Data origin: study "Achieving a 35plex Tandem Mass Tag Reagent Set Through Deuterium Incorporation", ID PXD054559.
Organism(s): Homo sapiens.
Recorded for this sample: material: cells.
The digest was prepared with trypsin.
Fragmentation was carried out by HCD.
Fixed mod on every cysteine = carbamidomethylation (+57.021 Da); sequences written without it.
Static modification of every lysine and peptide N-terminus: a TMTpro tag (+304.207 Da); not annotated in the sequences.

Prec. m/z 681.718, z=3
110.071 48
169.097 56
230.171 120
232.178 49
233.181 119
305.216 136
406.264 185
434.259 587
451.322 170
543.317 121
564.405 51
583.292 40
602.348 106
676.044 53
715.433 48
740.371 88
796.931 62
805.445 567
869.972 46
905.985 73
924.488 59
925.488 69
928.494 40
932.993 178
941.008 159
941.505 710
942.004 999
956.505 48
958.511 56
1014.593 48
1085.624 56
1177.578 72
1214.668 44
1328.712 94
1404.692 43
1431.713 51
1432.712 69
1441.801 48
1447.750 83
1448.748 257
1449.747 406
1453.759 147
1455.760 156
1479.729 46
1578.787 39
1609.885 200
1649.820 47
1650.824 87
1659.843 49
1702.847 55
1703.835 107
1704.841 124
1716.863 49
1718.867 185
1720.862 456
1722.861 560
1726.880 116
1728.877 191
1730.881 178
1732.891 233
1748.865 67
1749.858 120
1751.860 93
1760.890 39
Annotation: no assignments
Leading candidate: no peptide assigned
Neutral mass: 2042.132 Da